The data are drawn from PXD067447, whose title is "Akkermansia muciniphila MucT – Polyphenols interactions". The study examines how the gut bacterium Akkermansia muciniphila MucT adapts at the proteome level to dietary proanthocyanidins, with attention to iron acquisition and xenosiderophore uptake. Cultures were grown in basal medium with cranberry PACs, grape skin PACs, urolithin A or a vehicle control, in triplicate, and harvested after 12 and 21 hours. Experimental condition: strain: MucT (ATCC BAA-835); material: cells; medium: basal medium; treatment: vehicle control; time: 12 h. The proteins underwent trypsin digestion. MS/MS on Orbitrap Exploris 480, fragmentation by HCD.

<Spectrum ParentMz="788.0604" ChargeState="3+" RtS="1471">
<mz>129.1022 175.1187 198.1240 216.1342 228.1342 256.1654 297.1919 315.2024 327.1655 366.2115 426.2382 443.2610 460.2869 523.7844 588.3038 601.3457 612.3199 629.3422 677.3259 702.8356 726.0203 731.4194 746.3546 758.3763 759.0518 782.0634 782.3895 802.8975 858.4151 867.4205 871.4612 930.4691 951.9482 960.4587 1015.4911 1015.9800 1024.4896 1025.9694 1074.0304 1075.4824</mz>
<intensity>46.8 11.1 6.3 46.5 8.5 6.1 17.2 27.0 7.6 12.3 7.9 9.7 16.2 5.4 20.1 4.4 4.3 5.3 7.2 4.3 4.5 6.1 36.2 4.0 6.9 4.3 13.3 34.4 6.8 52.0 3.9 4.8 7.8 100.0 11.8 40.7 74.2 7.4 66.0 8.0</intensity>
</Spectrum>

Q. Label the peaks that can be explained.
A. 175.1187 -> y1 +R | 460.2869 -> y4 +TAL | 731.4194 -> y6 +RD | 366.2115 -> y6^2 | 523.7844 -> y9^2 +VTD | 588.3038 -> y10^2 +E | 702.8356 -> y12^2 +ND | 746.3546 -> y13^2 +S | 802.8975 -> y14^2 +I | 867.4205 -> y15^2 +E | 960.4587 -> y16^2 +W | 1024.4896 -> y17^2 +Q | 1074.0304 -> y18^2 +V | 759.0518 -> y19^3 +K | 216.1342 -> b2 +SK | 315.2024 -> b3 +V | 443.2610 -> b4 +Q | 629.3422 -> b5 +W | 758.3763 -> b6 +E | 871.4612 -> b7 +I | 951.9482 -> b16^2 | 930.4691 -> y8-NH3 | 858.4151 -> y15-H2O^2 | 1015.4911 -> y17-H2O^2 | 1015.9800 -> y17-NH3^2 | 198.1240 -> b2-H2O | 297.1919 -> b3-H2O | 426.2382 -> b4-NH3 | 612.3199 -> b5-NH3 | 601.3457 -> a5 | 782.0634 -> precursor-H2O^3 | 782.3895 -> precursor-NH3^3 | 228.1342 -> internal-VQ

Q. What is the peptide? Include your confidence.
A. SKVQWEISNDEVTDRDTALR
Est. probability: 0.99